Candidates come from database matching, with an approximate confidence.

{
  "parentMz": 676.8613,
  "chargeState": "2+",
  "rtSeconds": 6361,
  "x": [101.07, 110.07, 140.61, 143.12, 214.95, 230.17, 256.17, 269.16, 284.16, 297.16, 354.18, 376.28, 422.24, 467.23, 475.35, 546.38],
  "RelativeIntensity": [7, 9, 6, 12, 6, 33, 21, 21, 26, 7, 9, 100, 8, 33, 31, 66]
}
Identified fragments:
376.28	y1
475.35	y2
546.38	y3
284.16	b3
467.23	b5-H3PO4
256.17	a3
230.17	tag ion
Ranked matches: {"(ac)-AGLNS(ph)LEAVK(tmt)": "99%"}
Modified residues: acetylation on the N-terminus, phosphorylation on S5 and a TMT 6/10/11-plex tag on K10; Precursor mass error: +9.5 ppm; Matched intensity: 78%; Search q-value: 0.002; Source protein: Tropomyosin alpha-4 chain (Tpm4, Q6IRU2); Precursor neutral mass: 1351.708 Da; Order not shown by the fragments: A1-L3, N4-E7

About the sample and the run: Sample from Mus musculus. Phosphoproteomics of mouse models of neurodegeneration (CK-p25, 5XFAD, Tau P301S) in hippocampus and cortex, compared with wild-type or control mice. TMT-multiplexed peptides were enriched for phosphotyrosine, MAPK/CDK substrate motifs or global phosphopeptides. The sample: method: TMT labelled, phosphopeptide enrichment, LC-MS/MS. Digestion enzyme: trypsin. These are HCD spectra.